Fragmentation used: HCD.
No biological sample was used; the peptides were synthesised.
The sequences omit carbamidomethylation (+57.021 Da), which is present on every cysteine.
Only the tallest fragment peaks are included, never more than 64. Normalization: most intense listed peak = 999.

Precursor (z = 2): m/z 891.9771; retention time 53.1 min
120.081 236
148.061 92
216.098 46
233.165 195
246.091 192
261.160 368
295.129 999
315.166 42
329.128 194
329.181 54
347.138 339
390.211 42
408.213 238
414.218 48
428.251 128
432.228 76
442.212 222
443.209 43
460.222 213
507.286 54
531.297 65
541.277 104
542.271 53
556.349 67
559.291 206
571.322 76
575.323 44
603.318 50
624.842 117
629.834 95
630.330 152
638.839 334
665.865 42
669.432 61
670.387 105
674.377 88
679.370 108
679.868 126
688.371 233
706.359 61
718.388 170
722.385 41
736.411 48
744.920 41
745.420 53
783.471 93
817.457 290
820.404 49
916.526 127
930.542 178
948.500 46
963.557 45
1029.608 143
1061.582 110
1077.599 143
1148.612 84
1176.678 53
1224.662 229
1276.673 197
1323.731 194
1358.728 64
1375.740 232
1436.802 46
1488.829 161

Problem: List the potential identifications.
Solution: MNTIVFNKLSGAVLFE
P(correct): 99%

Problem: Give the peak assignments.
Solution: 295.13: y2, 261.16: int(LF), 347.14: b3, 638.84: b12^2+, 408.21: y3, 120.08: imm F, 688.37: b13^2+, 1375.74: b13, 1224.66: y11, 442.21: b4-H2O, 460.22: b4, 559.29: b5, 1276.67: b12, 233.17: int(LF-CO), 329.13: b3-H2O, 1323.73: y12, 246.09: b2, 1488.83: b14, 630.33: b12-NH3^2+, 1077.60: y10, 428.25: int(NTIV), 679.87: b13-NH3^2+, 1061.58: b9, 679.37: b13-H2O^2+, 541.28: b5-H2O, 629.83: b12-H2O^2+, 148.06: y1, 1148.61: b10, 432.23: a4, 531.30: b9^2+, 706.36: b6, 329.18: int(NTI), 507.29: y4, 745.42: b14^2+ isotope, 603.32: b11^2+, 820.40: b7, 216.10: int(NT), 948.50: b8, 963.56: y9, 390.21: int(FNK), 315.17: int(SGAV), 744.92: b14^2+

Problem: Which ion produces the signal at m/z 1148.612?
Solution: m/z: 1148.612 | Ion: b10 | Description: the first 10 residues (MNTIVFNKLS), charge 1+

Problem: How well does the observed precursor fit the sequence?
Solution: The deviation from the calculated m/z of 891.9766 is +0.6 ppm.